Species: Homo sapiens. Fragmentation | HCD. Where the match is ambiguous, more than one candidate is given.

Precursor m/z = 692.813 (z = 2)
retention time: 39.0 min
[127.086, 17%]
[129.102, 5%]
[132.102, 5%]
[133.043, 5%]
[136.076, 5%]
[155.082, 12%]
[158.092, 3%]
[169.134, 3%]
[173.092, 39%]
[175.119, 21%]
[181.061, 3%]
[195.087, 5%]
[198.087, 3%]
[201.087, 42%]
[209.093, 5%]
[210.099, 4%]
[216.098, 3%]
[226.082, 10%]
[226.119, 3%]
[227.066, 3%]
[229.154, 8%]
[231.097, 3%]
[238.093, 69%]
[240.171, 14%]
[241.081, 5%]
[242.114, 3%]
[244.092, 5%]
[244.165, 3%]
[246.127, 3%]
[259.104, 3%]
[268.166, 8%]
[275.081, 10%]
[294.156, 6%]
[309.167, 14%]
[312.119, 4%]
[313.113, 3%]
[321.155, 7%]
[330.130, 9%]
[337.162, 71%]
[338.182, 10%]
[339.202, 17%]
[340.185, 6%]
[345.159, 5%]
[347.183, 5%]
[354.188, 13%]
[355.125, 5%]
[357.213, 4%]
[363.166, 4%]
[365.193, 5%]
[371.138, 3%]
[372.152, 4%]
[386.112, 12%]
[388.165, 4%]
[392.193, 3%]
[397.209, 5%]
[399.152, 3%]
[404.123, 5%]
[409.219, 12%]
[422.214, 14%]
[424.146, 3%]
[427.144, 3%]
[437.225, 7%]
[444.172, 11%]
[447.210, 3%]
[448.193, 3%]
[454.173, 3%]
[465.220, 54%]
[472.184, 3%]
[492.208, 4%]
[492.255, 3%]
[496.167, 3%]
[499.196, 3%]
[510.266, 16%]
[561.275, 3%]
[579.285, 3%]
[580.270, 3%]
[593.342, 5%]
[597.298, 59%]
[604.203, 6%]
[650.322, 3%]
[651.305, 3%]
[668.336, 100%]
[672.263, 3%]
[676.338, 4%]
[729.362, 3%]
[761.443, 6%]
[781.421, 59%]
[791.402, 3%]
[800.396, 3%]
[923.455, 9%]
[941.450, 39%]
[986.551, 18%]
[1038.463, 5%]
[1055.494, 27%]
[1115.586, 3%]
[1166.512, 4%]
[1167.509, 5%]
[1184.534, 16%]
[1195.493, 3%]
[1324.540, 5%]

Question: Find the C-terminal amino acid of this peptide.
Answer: Arginine (R)

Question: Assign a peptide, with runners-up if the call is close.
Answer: AEENC[+57.0215]LASTAYR - secure

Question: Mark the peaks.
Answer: 133.043 [immonium C(cam)], 136.076 [immonium Y], 158.092 [y(1)-NH3], 173.092 [a(2)], 175.119 [y(1)], 201.087 [b(2)], 216.098 [EN-CO internal], 226.082 [EN-H2O internal], 244.092 [EN internal], 275.081 [NC[+57.0215] internal], 312.119 [b(3)-H2O], 321.155 [y(2)-NH3], 330.130 [b(3)], 338.182 [y(2)], 345.159 [C[+57.0215]LA internal], 386.112 [ENC[+57.0215]-H2O internal], 388.165 [NC[+57.0215]L internal], 392.193 [y(3)-NH3], 404.123 [ENC[+57.0215] internal], 409.219 [y(3)], 427.144 [b(4)-NH3], 444.172 [b(4)], 492.255 [y(4)-H2O], 510.266 [y(4)], 579.285 [y(5)-H2O], 580.270 [y(5)-NH3], 597.298 [y(5)], 604.203 [b(5)], 650.322 [y(6)-H2O], 651.305 [y(6)-NH3], 668.336 [y(6)], 781.421 [y(7)], 941.450 [y(8)], 1038.463 [y(9)-NH3], 1055.494 [y(9)], 1167.509 [y(10)-NH3], 1184.534 [y(10)]

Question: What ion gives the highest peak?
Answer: The peak at m/z 668.336 comes from y(6), that is, the last 6 residues (ASTAYR), charge 1+.

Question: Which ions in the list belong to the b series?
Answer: b2, b3, b4 and b5.

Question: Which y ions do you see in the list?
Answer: y1, y2, y3, y4, y5, y6, y7, y8, y9 and y10.